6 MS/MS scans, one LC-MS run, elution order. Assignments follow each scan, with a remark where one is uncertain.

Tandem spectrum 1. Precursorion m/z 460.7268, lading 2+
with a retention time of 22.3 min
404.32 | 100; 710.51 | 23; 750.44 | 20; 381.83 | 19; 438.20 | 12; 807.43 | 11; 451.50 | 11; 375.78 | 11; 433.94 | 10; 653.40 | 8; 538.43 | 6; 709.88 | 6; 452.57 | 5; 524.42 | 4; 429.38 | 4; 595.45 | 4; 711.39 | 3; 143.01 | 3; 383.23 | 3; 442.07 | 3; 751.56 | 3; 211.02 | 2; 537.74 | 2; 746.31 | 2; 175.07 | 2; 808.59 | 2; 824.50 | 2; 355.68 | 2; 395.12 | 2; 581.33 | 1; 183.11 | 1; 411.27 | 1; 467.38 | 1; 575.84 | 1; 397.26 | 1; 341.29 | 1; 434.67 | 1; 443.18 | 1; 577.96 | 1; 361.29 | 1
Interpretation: LPDAYE(cam)R (prob. 60%); LPD(cam)AYER (prob. 10%)
Positional isomers that this scan does not fully resolve.
Ion assignments (first sequence):
404.32 → y6 2+
710.51 → y5
807.43 → y6
451.50 → precursor-H2O 2+
524.42 → y3
595.45 → y4
711.39 → y5 isotope
211.02 → b2
746.31 → b6
175.07 → y1
808.59 → y6 isotope
397.26 → b4

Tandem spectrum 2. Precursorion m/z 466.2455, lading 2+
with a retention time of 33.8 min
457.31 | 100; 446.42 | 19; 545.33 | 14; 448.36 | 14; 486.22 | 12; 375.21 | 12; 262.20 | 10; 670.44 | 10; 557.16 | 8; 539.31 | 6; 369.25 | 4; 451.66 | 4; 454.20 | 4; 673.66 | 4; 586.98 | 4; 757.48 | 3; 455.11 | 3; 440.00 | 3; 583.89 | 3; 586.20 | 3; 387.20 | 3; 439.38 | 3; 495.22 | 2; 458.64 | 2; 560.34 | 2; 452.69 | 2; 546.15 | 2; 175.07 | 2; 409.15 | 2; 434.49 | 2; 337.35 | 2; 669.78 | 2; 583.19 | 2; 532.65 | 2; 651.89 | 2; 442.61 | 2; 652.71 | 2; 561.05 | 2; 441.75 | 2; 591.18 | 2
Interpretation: EQ(deam)QAVLSR (prob. 90%); EQQ(deam)AVLSR (prob. 5%)
Positional isomers that this scan does not fully resolve.
Theoretical neutral mass: 930.4771 Da
Precursor error: -0.7 ppm
Protein's organism: Homo sapiens
Ion assignments (first sequence):
457.31 → precursor-H2O 2+
545.33 → y5
375.21 → y3
262.20 → y2
670.44 → b6
557.16 → b5
539.31 → b5-H2O
369.25 → b3-H2O
757.48 → b7
387.20 → b3
546.15 → y5 isotope
175.07 → y1
337.35 → y6 2+

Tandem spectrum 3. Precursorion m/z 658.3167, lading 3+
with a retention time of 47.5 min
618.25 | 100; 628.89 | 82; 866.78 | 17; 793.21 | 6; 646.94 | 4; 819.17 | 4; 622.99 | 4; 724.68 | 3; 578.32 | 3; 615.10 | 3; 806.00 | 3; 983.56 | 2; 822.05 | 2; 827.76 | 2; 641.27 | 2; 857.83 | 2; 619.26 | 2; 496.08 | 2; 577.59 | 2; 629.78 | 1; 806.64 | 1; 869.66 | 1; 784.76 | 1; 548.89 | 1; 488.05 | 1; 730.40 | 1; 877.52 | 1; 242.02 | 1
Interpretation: QQLRDAEE(me)QMHGM(ox)KNK (prob. 15%); QQLRDAEE(me)QM(ox)HGMKNK (prob. 5%); QQLRDAE(me)EQM(ox)HGMKNK (prob. 5%)
Positional isomers that this scan does not fully resolve.
Ion assignments (first sequence):
724.68 → y12 2+
641.27 → b5

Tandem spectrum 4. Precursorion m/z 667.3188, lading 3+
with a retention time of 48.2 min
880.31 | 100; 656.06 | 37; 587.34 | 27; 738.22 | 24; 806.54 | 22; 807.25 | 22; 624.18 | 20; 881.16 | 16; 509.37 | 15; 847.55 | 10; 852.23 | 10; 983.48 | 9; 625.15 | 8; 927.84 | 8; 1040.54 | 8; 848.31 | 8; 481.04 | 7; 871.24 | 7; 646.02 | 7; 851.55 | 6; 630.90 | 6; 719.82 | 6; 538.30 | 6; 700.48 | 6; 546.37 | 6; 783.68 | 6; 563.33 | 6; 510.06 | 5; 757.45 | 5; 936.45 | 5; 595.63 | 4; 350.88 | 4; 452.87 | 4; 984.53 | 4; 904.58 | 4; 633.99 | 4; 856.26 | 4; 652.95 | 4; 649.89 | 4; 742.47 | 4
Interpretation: LQFHDVAGDIFH(cam)QQC(cam)K (prob. 65%)
Ion assignments:
880.31 → y14 2+
738.22 → y12 2+
806.54 → y13 2+
509.37 → y7 2+ or b4-NH3
847.55 → b14 2+
983.48 → b9
927.84 → b15 2+
630.90 → y10 2+
563.33 → y4
757.45 → y5
452.87 → y6 2+
984.53 → b9 isotope
904.58 → y6

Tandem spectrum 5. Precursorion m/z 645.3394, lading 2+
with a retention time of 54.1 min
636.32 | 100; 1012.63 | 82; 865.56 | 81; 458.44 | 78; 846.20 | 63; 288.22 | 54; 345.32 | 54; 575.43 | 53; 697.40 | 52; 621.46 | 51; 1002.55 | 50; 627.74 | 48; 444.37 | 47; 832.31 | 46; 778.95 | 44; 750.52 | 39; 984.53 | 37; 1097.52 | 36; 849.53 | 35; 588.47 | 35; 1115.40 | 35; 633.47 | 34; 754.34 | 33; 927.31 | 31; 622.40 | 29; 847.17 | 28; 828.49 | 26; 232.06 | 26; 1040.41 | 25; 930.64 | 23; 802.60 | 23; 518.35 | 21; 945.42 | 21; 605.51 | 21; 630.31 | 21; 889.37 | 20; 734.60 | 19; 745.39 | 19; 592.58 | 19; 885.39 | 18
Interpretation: no peptide assigned

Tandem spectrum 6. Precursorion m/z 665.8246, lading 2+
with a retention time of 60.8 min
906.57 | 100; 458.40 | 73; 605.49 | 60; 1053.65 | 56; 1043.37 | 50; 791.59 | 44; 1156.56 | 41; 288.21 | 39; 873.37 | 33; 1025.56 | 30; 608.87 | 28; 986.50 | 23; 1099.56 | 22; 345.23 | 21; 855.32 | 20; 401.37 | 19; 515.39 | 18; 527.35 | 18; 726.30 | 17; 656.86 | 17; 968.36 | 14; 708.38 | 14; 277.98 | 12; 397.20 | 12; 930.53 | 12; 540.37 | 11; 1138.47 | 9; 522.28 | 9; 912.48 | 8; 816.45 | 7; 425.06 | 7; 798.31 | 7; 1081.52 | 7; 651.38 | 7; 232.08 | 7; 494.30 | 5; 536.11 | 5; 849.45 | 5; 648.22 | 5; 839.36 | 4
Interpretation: GGYFDE(cam)FGIIR (prob. 75%)
Ion assignments:
906.57 → y7
458.40 → y4
605.49 → y5
1053.65 → y8
1043.37 → b9
791.59 → y6
1156.56 → b10
288.21 → y2
873.37 → b7
1025.56 → b9-H2O
608.87 → y9 2+
855.32 → b7-H2O
401.37 → y3
527.35 → y8 2+
726.30 → b6
656.86 → precursor-H2O 2+
708.38 → b6-H2O
397.20 → a4
930.53 → b8
540.37 → b5
522.28 → b5-H2O
912.48 → b8-H2O

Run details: Species of origin: Homo sapiens. Sample conditions: genotype: G6PD site-specific acetyl-lysine K89; extract: in-gel trypsin digest of G6PD band. The protein sample was treated with trypsin for digestion. Tandem mass spectra were obtained on LTQ Orbitrap by means of CID fragmentation. Low-resolution MS/MS; allow 0.5 m/z on fragment masses.